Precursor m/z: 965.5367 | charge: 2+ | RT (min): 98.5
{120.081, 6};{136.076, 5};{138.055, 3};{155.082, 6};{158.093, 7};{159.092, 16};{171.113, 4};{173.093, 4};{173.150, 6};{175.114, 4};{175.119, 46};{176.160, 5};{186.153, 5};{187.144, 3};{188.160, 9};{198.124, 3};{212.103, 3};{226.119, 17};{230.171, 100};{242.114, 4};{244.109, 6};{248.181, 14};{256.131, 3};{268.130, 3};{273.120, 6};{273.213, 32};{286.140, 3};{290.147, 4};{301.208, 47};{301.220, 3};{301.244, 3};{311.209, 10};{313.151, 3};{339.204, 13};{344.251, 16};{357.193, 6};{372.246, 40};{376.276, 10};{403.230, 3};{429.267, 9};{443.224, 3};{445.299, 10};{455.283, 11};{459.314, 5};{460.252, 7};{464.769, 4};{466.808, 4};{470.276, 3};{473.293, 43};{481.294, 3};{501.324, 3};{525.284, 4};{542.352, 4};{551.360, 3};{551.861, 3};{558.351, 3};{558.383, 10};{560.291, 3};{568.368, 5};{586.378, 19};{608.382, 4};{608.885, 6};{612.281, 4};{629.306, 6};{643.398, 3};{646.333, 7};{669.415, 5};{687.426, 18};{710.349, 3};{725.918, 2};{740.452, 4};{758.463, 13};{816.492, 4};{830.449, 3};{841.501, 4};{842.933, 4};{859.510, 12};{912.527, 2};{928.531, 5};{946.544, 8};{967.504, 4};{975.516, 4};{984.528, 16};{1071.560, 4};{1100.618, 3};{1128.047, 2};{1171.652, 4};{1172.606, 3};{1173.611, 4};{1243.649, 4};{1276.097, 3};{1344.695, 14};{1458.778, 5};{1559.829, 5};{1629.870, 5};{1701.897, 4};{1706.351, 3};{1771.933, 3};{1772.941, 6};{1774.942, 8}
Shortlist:
#1 [TMT6plex]-AATITATSPGALWGLDR (confidence 0.99)
Explained intensity: 75%
Cleavages seen: 15 of 16
Organism: Mus musculus
Measured neutral mass: 1929.059 Da
Order taken from the database: P9-G10
Peak identities: 230.171 -> whole tag | 301.208 -> b1+ | 175.119 -> y1+ | 473.293 -> b3+ | 372.246 -> b2+ | 273.213 -> a1+ | 586.378 -> b4+ | 687.426 -> b5+ | 226.119 -> int. PGA | 159.092 -> Imm-W | 344.251 -> a2+ | 984.528 -> y9+ | 1344.695 -> y13+ | 758.463 -> b6+ | 339.204 -> int. PGAL | 859.510 -> b7+ | 455.283 -> b3-H2O+ | 558.383 -> a4+ | 445.299 -> a3+ | 946.544 -> b8+ | 158.093 -> y1-NH3+ | 460.252 -> y4+ | 646.333 -> y5+ | 629.306 -> y5-NH3+ | 273.120 -> y2-NH3+ | 357.193 -> int. LWG | 155.082 -> int. PG | 244.109 -> int. WG | 928.531 -> b8-H2O+ | 568.368 -> b4-H2O+ | 669.415 -> b5-H2O+ | 1629.870 -> y16+ | 1243.649 -> y12+ | 1071.560 -> y10+ | 173.093 -> int. AT | 242.114 -> int. SPG | 1171.652 -> b11+ | 967.504 -> y9-NH3+ | 525.284 -> int. PGALW | 841.501 -> b7-H2O+ | 290.147 -> y2+ | 1173.611 -> y11+ isotope | 740.452 -> b6-H2O+ | 171.113 -> int. GL | 1172.606 -> y11+ | 403.230 -> y3+ | 443.224 -> y4-NH3+ | 1100.618 -> b10+ | 268.130 -> int. TSP-H2O | 286.140 -> int. TSP | 830.449 -> y7+ | 313.151 -> int. SPGA | 470.276 -> int. LWGL

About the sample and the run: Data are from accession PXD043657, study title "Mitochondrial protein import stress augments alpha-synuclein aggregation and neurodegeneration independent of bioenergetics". Taxon: Mus musculus. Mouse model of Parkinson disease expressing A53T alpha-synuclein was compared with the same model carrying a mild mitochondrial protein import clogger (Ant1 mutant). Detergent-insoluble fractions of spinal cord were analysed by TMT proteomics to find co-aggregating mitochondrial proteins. Cleavage enzyme: trypsin. The mass spectrometer used for acquisition was Orbitrap Fusion Lumos.